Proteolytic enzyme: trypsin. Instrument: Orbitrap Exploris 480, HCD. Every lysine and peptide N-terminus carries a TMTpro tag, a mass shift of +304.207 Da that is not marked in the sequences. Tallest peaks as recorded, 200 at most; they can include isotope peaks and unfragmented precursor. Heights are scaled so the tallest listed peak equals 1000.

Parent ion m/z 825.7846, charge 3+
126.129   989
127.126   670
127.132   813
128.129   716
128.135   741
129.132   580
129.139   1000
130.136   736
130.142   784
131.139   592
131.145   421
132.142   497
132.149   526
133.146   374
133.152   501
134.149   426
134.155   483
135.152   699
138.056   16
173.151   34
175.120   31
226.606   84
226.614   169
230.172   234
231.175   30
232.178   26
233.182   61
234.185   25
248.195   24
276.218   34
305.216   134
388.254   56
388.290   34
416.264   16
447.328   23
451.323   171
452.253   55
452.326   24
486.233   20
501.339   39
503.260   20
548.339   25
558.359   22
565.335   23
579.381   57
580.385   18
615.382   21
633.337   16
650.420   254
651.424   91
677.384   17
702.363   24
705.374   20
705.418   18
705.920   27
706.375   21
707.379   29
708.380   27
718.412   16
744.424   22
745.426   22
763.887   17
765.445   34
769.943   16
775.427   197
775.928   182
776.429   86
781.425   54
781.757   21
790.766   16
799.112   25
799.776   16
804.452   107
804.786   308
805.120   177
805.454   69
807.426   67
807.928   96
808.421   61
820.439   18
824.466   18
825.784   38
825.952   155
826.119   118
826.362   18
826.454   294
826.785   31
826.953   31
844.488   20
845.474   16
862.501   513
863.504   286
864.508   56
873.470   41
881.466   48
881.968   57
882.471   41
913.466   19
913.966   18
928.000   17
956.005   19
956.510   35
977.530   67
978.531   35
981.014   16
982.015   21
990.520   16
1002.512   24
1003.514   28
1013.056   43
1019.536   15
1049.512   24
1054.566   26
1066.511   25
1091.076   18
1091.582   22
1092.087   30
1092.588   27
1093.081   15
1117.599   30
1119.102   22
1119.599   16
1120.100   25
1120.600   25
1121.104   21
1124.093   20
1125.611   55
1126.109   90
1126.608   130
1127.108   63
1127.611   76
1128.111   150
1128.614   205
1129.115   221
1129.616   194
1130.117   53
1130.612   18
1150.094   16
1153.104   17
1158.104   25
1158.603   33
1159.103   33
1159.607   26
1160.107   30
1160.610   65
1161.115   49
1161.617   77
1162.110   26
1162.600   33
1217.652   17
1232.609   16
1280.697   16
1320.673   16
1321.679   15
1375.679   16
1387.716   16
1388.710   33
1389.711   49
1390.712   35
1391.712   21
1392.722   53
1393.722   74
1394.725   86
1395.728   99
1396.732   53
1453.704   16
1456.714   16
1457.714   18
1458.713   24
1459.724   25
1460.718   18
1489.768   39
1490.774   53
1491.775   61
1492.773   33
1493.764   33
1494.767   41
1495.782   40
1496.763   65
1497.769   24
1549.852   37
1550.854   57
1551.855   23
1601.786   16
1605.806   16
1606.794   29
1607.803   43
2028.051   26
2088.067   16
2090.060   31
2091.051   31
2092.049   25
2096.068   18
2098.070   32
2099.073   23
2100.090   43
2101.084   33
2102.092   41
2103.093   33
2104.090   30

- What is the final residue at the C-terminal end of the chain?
  Lysine, i.e. K.

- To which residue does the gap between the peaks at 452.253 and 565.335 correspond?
  Peak-to-peak difference 113.082; matches leucine or isoleucine (L/I), residue mass 113.084.

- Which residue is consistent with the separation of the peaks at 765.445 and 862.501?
  The spacing of 97.056 matches proline (P), whose residue mass is 97.053.

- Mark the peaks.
  451.323 is y1 | 579.381 is y2 | 650.420 is y3 | 765.445 is y4 | 862.501 is y5 | 977.530 is y6 | 705.418 is y7²⁺ | 769.943 is y8²⁺ | 956.005 is y12²⁺ | 452.253 is b1 | 565.335 is b2 | 1066.511 is b7 | 807.426 is b9²⁺ | 913.466 is b11²⁺ | 844.488 is y5-H2O | 845.474 is y5-NH3 | 501.339 is b2-CH4SO | 558.359 is b3-CH4SO | 615.382 is b4-CH4SO | 744.424 is b5-CH4SO | 873.470 is b6-CH4SO | 1002.512 is b7-CH4SO | 1549.852 is b9-CH4SO | 804.452 is parent-CH4SO³⁺ | 825.784 is parent³⁺ | 677.384 is int(EKD) | 820.439 is int(EEEK) | 305.216 is intact tag | 126.129 is reporter | 127.126 is reporter | 127.132 is reporter | 128.129 is reporter | 128.135 is reporter | 129.132 is reporter | 129.139 is reporter | 130.136 is reporter | 130.142 is reporter | 131.139 is reporter | 131.145 is reporter | 132.142 is reporter | 132.149 is reporter | 133.146 is reporter | 133.152 is reporter | 134.149 is reporter | 134.155 is reporter | 135.152 is reporter | 452.326 is y1 iso1 | 580.385 is y2 iso1 | 651.424 is y3 iso1 | 705.920 is y7²⁺ iso1 | 807.928 is b9²⁺ iso1 | 863.504 is y5 iso1 | 864.508 is y5 iso2 | 913.966 is b11²⁺ iso1 | 956.510 is y12²⁺ iso1 | 978.531 is y6 iso1 | 1003.514 is b7-CH4SO iso1 | 1550.854 is b9-CH4SO iso1 | 1551.855 is b9-CH4SO iso2

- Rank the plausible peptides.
  M(+15.99)LGGEEEKDPDAQK (prob. 0.99)

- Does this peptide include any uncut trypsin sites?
  Missed cleavages: 1; C-terminal to K8.